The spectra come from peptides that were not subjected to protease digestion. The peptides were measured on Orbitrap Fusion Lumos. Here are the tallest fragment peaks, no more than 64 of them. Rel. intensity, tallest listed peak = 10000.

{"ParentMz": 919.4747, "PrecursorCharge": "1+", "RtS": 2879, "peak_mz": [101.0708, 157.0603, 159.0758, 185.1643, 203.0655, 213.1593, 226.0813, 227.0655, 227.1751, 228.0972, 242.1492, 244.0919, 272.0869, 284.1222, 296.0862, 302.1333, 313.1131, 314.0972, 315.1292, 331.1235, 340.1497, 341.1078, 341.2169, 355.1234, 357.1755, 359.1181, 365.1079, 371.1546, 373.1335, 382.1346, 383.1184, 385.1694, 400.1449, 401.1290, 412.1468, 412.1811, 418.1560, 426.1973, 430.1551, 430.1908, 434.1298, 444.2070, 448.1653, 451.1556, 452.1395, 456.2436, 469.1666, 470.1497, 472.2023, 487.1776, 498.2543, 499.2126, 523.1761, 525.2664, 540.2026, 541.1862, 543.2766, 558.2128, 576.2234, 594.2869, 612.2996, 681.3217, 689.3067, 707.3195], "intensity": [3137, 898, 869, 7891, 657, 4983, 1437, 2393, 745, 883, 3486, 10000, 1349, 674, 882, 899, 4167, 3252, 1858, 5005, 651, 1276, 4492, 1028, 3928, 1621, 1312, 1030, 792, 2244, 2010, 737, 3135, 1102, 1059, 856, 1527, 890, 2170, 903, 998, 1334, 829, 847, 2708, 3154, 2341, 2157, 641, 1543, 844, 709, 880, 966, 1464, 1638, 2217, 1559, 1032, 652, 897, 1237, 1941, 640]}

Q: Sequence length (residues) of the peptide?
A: The peptide is 9 residues long.

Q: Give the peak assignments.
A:
707.32: y7
213.16: b2 +VI
341.22: b3 +Q
456.24: b4 +D
543.28: b5 +S
689.31: y7-H2O
525.27: b5-H2O
612.30: b6-H2O
185.16: a2
313.11: QDS-H2O internal
331.12: QDS internal
357.18: IQD internal
418.16: QDSS internal
444.21: IQDS internal
101.07: imm Q

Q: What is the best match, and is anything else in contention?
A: VIQDSSSAL 0.98

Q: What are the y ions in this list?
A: y7.

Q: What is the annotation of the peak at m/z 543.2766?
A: Assignment for m/z 543.2766: b5, i.e. the first 5 residues (VIQDS), charge 1+.